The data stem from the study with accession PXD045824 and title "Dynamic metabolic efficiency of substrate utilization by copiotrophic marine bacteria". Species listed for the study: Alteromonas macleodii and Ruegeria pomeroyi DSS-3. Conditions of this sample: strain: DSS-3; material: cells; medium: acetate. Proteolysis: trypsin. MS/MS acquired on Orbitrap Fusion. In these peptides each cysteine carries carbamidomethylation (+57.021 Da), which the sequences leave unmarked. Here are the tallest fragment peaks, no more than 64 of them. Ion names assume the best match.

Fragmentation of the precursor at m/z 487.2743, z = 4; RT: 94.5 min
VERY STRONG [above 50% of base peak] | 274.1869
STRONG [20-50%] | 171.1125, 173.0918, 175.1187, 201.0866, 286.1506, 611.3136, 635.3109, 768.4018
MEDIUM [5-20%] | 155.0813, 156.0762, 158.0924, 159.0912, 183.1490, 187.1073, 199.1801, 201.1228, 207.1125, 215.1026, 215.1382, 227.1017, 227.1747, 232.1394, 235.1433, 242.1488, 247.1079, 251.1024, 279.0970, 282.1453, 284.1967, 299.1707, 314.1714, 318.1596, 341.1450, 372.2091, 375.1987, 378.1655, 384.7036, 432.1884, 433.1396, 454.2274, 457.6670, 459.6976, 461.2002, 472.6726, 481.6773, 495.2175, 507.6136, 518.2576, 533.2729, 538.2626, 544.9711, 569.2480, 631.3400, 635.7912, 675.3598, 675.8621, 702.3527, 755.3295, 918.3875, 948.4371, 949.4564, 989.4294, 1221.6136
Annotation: 175.1187 y(1)+, 274.1869 y(2)+, 518.2576 y(4)+, 631.3400 y(5)+, 768.4018 y(6)+, 384.7036 y(6)++, 1221.6136 y(10)+, 611.3136 y(10)++, 675.3598 y(11)++, 544.9711 y(14)+++, 201.0866 b(2)+, 314.1714 b(3)+, 158.0924 y(1)-NH3+, 173.0918 a(2)+, 171.1125 internal-LG, 187.1073 internal-DV-CO, 199.1801 internal-LL-CO, 215.1026 internal-DV, 227.1017 internal-PE, 227.1747 internal-LL, 284.1967 internal-LLG, 341.1450 internal-PEN, 454.2274 internal-PENI, 495.2175 internal-HIED, 675.8621 y(11)++ 13C
Best candidate: AELLGIKPENIHIEDVR
Est. probability: 0.99
Modifications: none; Molecular formula: C86H144N24O27; Bond coverage: 9 of 16; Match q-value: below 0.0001; Protein match: Argininosuccinate synthase (argG, Q5LWG3); Position in protein: 52-68